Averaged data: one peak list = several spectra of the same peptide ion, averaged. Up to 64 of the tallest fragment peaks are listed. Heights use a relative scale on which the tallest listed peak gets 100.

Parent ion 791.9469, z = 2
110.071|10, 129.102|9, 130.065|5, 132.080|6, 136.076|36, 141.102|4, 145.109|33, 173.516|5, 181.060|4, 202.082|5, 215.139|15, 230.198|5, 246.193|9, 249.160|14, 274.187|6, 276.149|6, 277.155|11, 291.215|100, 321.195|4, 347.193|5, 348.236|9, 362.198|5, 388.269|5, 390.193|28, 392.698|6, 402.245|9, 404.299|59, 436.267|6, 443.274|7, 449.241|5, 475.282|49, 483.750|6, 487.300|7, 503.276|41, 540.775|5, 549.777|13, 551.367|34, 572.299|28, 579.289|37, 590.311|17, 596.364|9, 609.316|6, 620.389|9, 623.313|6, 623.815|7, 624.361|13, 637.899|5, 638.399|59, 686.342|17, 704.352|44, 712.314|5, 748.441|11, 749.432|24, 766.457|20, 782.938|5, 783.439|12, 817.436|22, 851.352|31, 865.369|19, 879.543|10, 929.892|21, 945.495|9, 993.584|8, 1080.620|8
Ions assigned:
- y(1), 291.215
- y(2), 404.299
- y(3), 551.367
- y(4), 638.399
- y(5), 766.457
- y(6), 879.543
- y(7), 993.584
- y(8), 1080.620
- b(1), 276.149
- b(2), 390.193
- b(3), 503.276
- b(4), 590.311
- b(5), 704.352
- b(6), 817.436
- b(7), 945.495
- y(1)-NH3, 274.187
- y(4)-H2O, 620.389
- y(5)-H2O, 748.441
- y(5)-NH3, 749.432
- b(4)-H2O, 572.299
- b(5)-H2O, 686.342
- a(2), 362.198
- a(3), 475.282
- precursor-H2O^2, 782.938
- precursor-NH3^2, 783.439
- internal SN, 202.082
- tag ion, 145.109
Matches:
* (itraq4)-MNISNIQSFIK(itraq4), near certain, 99%
Chemical formula: C65[13C]6H119N17[15N]2O19S
Monoisotopic mass: 1581.8792 Da

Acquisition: The biological source of the sample is Plasmodium falciparum. The experiment used HCD for fragmentation.